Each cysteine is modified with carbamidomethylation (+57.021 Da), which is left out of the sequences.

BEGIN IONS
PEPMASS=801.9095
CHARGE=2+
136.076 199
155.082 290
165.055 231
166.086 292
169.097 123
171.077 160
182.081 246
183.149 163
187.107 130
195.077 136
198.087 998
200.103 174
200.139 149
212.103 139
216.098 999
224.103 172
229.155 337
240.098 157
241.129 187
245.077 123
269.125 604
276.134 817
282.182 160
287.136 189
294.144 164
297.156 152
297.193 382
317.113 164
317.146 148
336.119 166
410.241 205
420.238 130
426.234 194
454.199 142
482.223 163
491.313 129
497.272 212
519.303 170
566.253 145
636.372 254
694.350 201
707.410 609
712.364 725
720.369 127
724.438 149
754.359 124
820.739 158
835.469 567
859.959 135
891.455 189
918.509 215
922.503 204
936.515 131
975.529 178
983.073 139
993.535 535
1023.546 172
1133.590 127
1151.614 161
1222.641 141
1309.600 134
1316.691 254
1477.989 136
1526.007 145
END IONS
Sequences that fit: {"GASAPAKEPLAQTSQF": 0.99}
PTMs: none
Intensity explained: 52%
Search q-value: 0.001
Organism: Caenorhabditis elegans
Measured neutral mass: 1601.804 Da
Peak assignments: b3 (216.098) | b3-H2O (198.087) | y2-H2O (276.134) | b8 (712.364) | b4-H2O (269.125) | b11 (993.535) | int(PAK) (297.193) | y1 (166.086) | int(PAKEPL) (636.372) | y12 (1316.691) | b11++ (497.272) | int(PLAQ) (410.241) | b10 (922.503) | b8-H2O (694.350) | int(PAKE) (426.234) | b4 (287.136) | y8 (891.455) | b11-H2O (975.529) | y2 (294.144) | y4 (482.223) | int(PLA) (282.182) | int(QTS) (317.146) | b13 (1222.641)

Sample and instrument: Sample: Caenorhabditis elegans. Cleaved with chymotrypsin.